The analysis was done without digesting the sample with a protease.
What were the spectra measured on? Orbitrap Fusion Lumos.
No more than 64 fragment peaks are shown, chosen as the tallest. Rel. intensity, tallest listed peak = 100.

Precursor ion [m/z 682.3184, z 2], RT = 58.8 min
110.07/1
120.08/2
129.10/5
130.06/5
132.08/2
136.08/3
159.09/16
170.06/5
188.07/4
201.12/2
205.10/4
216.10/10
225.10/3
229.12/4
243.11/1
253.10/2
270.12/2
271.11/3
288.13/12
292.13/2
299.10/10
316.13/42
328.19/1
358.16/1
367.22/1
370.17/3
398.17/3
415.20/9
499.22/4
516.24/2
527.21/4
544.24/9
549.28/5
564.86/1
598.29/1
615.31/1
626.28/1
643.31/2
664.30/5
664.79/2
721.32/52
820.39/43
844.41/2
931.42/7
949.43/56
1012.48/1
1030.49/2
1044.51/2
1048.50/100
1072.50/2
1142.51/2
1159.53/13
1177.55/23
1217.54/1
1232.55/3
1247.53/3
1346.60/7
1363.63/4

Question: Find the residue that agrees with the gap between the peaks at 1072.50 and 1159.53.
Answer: Observed 87.03, residue mass 87.03, matched to serine (S).

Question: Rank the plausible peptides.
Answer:
  WEVEVGDRTSW	0.99

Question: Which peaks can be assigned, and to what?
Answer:
y1 205.10
y2 292.13
y4 549.28
y5 664.30
y6 721.32
y7 820.39
y8 949.43
y9 1048.50
y10 1177.55
b2 316.13
b3 415.20
b4 544.24
b5 643.31
b9 1072.50
b10 1159.53
y8-H2O 931.42
y9-H2O 1030.49
y9-NH3(2+) 516.24
b10-NH3 1142.51
a2 288.13
a5 615.31
a9 1044.51
precursor 1363.63
int(EV-CO) 201.12
int(EV) 229.12
int(VEV) 328.19
int(EVE) 358.16
Imm-W 159.09